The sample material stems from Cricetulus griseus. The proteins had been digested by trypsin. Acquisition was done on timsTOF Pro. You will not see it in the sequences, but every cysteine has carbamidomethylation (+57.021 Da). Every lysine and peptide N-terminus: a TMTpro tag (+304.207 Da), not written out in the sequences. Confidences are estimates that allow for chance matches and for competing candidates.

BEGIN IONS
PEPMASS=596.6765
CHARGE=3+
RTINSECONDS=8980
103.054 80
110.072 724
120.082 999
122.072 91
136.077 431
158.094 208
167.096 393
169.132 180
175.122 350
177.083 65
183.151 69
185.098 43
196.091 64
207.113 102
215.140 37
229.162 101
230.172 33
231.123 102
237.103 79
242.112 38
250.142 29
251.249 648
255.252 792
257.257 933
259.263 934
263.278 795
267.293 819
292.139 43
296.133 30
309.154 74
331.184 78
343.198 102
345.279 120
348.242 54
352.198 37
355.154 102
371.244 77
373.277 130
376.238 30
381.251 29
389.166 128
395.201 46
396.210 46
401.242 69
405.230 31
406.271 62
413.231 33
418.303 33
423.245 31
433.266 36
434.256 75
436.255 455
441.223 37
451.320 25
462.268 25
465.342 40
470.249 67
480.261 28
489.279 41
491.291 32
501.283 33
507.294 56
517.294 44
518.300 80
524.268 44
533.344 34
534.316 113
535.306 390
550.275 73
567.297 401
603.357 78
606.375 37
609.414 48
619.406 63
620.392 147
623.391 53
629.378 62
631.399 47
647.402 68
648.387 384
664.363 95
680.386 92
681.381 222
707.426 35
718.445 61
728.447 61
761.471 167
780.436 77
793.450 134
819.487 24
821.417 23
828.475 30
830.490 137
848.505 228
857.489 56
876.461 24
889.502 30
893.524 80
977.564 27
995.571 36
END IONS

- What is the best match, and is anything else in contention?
  1) ETLLSFLLPGHTR | fairly high, 90%

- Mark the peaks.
  110.072: immonium H, 120.082: immonium F, 158.094: y1-NH3, 175.122: y1, 207.113: y3^2, 292.139: PGH internal, 296.133: GHT internal, 381.251: LLPG internal, 413.231: y3, 434.256: b1, 470.249: y4, 517.294: b2-H2O, 535.306: b2, 550.275: y5-NH3, 567.297: y5, 620.392: a3, 648.387: b3, 680.386: y6, 761.471: b4, 830.490: b5-H2O, 848.505: b5, 977.564: b6-H2O, 995.571: b6

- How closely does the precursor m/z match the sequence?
  Against the calculated m/z of 596.6828, the error is -10.6 ppm.